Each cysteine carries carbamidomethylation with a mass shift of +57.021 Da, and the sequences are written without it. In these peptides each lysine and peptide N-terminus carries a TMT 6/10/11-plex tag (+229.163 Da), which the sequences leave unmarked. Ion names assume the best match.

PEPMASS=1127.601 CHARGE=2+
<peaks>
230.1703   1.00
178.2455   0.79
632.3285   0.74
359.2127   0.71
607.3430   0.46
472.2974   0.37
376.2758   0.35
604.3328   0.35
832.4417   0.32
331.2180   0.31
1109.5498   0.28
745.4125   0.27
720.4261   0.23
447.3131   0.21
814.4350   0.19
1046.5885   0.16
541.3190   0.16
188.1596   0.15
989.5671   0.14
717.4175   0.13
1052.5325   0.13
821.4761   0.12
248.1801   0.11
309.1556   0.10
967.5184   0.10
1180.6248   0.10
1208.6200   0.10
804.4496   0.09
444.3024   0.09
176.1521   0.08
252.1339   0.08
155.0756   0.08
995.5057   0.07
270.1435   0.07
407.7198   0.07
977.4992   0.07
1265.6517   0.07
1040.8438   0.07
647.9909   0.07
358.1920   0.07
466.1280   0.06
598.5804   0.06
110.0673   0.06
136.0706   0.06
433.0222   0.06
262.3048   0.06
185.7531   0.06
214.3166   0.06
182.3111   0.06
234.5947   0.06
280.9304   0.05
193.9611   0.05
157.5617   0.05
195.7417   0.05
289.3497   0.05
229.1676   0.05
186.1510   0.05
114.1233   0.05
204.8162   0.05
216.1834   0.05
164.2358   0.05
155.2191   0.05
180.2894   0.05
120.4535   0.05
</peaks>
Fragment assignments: {"y1": 376.2758, "y2": 447.3131, "y3": 607.3430, "y4": 720.4261, "y5": 821.4761, "y7": 989.5671, "y8": 1046.5885, "b1": 359.2127, "b2": 472.2974, "b3": 632.3285, "b4": 745.4125, "b5": 832.4417, "b6": 995.5057, "b7": 1052.5325, "b8": 1109.5498, "b9": 1208.6200, "b10": 1265.6517, "y5-NH3": 804.4496, "b5-H2O": 814.4350, "b6-H2O": 977.4992, "a1": 331.2180, "a2": 444.3024, "a3": 604.3328, "a4": 717.4175, "a6": 967.5184, "a9": 1180.6248, "internal-PAT-H2O": 252.1339, "internal-PAT": 270.1435, "intact tag": 230.1703}
Peptide candidates:
* ELCISYGGVGPATICAK	99%
Theoretical neutral mass: 2253.1903 Da | Backbone bonds with an ion: 15 of 16 | Protein match: Aldehyde oxidase (AOX1, Q06278) | Position in protein: 458-474 | Precursor neutral mass: 2253.187 Da | Order not shown by the fragments: P11-A12

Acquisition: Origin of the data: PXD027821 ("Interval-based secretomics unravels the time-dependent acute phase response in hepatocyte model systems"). organism=Homo sapiens. Digestion was done with trypsin. MS/MS acquired on Q Exactive.